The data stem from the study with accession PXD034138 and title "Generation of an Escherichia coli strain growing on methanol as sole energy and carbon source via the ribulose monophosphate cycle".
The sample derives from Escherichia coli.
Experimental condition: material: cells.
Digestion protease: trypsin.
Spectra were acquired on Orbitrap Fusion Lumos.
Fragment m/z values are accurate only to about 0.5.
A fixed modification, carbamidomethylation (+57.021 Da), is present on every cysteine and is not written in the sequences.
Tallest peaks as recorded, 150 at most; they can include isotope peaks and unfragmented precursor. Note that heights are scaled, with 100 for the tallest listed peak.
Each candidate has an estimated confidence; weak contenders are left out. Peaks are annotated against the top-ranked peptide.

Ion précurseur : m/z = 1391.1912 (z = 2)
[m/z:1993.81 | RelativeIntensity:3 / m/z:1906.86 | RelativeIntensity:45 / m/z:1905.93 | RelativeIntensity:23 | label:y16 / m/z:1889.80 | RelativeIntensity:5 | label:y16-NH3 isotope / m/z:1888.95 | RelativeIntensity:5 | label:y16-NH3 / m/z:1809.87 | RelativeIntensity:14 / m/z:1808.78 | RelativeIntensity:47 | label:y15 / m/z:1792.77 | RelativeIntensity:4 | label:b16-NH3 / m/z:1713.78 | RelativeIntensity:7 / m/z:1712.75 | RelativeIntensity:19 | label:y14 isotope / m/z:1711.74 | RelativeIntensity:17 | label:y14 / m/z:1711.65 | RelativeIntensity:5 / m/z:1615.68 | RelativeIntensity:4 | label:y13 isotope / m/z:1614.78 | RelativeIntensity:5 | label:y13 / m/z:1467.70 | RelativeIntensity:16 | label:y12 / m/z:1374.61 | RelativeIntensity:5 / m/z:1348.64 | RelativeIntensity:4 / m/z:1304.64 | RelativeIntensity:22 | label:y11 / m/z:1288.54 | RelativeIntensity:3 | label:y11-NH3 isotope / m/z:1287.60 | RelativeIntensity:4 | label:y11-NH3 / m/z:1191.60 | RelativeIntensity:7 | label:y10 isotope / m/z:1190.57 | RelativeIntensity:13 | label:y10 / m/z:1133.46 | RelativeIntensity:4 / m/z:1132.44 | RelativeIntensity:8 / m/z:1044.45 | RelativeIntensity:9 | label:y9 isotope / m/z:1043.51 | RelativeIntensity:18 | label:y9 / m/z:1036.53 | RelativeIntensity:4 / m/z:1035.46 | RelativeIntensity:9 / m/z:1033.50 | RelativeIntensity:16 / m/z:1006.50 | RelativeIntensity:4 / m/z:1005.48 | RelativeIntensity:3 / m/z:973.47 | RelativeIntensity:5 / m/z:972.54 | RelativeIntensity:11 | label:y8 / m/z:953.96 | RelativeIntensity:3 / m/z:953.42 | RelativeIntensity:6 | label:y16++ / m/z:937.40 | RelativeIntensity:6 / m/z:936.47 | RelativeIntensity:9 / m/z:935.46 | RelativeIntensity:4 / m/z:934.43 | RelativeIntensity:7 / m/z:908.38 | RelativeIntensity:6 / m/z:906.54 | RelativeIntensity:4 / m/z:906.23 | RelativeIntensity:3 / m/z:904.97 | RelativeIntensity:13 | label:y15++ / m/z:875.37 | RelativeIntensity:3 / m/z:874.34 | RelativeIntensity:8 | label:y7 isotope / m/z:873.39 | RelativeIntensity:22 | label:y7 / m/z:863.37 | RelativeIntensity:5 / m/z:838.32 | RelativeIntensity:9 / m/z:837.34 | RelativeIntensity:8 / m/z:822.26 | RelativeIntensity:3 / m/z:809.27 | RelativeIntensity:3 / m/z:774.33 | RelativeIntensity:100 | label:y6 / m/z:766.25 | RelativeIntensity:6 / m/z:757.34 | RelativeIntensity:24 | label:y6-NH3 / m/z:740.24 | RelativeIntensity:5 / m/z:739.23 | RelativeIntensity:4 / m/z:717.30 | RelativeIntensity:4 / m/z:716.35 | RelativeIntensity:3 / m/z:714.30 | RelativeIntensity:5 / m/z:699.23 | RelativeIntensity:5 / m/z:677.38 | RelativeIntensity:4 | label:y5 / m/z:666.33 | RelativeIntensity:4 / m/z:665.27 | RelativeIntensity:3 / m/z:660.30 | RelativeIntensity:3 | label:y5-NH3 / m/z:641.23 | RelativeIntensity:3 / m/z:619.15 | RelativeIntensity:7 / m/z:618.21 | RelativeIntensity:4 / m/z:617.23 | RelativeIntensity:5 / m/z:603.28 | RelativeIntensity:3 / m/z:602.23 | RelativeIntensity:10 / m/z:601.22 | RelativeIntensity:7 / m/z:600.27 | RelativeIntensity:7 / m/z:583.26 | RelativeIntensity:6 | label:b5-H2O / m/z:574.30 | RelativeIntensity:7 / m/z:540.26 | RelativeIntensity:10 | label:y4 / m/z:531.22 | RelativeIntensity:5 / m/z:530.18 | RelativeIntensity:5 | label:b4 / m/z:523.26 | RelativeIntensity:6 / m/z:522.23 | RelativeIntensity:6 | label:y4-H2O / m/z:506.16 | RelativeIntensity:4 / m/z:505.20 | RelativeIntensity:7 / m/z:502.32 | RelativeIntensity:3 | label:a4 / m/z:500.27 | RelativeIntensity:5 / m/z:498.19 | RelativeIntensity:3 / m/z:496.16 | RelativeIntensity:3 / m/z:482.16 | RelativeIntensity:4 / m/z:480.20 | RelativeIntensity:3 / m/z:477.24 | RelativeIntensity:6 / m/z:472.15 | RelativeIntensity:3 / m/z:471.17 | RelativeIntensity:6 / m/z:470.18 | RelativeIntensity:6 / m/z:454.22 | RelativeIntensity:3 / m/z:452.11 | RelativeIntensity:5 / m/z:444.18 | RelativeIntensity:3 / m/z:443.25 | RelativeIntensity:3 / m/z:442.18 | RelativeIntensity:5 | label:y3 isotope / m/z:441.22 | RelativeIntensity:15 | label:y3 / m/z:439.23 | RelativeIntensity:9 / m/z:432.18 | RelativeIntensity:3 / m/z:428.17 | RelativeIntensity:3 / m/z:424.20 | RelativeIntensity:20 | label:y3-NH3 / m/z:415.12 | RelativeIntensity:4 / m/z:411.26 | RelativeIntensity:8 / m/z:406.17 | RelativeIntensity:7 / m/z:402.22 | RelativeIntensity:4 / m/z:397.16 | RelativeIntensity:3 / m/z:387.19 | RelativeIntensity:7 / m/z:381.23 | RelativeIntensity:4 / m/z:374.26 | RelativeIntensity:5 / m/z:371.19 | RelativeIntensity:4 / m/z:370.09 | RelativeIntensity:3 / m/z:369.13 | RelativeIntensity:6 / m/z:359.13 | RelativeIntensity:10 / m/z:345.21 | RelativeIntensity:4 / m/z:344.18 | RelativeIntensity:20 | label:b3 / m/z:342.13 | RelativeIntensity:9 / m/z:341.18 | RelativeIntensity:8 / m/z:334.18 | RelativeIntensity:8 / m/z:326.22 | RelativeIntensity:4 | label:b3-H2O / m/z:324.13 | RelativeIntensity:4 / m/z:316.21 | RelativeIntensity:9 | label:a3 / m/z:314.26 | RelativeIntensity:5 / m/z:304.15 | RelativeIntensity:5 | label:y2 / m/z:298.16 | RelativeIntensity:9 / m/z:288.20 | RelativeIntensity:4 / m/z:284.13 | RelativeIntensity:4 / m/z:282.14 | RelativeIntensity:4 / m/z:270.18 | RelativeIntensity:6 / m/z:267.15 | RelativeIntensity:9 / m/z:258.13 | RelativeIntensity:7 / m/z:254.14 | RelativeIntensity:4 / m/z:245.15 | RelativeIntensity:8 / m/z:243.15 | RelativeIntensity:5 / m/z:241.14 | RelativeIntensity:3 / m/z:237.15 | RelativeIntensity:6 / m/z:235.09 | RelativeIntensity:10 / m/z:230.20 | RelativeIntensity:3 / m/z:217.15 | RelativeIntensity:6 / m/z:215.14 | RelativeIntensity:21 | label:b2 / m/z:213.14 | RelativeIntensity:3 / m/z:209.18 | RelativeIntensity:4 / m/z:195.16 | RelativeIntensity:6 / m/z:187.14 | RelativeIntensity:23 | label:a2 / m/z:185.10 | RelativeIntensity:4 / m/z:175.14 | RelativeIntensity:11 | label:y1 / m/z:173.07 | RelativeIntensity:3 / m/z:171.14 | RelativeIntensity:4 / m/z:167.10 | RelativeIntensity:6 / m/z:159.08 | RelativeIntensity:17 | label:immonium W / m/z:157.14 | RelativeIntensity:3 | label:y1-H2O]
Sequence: TLEWATSSPPPFYNFAVVPHVHER
Probability correct: 0.99
Theoretical neutral mass: 2780.3711 Da; Error: -1.2 ppm; Explained intensity: 49%; Backbone bonds with an ion: 19 of 23; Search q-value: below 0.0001; Protein: Cytochrome bo(3) ubiquinol oxidase subunit 1 (cyoB, P0ABJ0); Organism: Escherichia coli; Precursor neutral mass: 2780.368 Da